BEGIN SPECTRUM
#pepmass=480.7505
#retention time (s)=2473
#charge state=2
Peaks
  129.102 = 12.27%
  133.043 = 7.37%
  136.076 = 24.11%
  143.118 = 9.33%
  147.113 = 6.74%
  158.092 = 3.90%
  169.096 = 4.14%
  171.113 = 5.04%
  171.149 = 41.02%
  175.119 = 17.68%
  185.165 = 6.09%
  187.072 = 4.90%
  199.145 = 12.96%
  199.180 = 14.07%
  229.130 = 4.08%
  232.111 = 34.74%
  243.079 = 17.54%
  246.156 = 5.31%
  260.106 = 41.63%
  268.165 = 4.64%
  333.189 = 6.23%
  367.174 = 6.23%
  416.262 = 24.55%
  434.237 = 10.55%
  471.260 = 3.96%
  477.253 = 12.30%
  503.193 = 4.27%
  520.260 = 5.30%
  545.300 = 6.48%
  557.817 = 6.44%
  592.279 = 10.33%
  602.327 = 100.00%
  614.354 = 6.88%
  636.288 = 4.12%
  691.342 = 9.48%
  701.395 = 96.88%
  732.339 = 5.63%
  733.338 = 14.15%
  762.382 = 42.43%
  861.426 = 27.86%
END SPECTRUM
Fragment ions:
* 133.04 = immonium C(cam)
* 143.12 = internal-GL-CO
* 158.09 = y1-NH3
* 171.11 = internal-GL
* 175.12 = y1
* 187.07 = internal-GE
* 229.13 = y2-NH3
* 232.11 = a2
* 246.16 = y2
* 260.11 = b2
* 416.26 = y4
* 545.30 = y5
* 602.33 = y6
* 701.40 = y7
* 861.43 = y8
Candidate peptides:
  VC(cam)VGEGLAR | near certain, 99%
PTMs: carbamidomethylation on C2 | Theoretical neutral mass: 959.4859 Da | Precursor error: +0.6 ppm | Share of listed intensity explained: 57% | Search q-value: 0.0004 | Protein's organism: Mus musculus | Observed mass: 959.486 Da

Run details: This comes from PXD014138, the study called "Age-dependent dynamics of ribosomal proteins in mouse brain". The origin of the sample is Mus musculus. The sample: strain: CD-1 IGS. The digesting enzyme was trypsin. Acquisition instrument: Orbitrap Fusion.